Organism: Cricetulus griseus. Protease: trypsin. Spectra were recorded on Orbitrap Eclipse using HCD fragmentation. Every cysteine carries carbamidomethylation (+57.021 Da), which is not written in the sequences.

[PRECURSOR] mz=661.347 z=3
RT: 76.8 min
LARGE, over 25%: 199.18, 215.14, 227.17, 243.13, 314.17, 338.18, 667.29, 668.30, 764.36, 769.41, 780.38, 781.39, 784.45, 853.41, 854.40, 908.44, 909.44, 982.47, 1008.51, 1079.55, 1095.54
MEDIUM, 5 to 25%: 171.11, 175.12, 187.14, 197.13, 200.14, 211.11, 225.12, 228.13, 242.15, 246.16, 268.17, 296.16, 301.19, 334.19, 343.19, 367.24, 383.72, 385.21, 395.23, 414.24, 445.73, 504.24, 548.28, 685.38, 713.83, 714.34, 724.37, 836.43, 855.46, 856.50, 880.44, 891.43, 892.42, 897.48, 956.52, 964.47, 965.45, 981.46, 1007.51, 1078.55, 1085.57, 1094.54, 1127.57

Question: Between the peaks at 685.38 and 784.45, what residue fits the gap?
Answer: Gap 99.07: valine (V), residue mass 99.07.

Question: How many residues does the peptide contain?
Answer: The peptide has 17 residues.

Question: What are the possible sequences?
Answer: {"RWQLTVATEQPELEGPK": "confident, 98%"}

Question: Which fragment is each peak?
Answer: 301.19 (y3); 334.19 (b5-H2O 2+); 343.19 (b2); 383.72 (b6-H2O 2+); 385.21 (y7 2+); 685.38 (b5); 769.41 (y7); 784.45 (b6); 880.44 (y8-NH3); 897.48 (y8); 909.44 (b16-H2O 2+); 956.52 (b8); 1008.51 (y9-H2O); 1085.57 (b9); 1127.57 (y10)
Probably mixed in: ELAVQIYEEAR (2+, m/z 660.84): 175.12 (y1); 243.13 (b2); 246.16 (y2); 314.17 (b3); 504.24 (y4); 780.38 (y6); 908.44 (y7); 1007.51 (y8); 1078.55 (y9)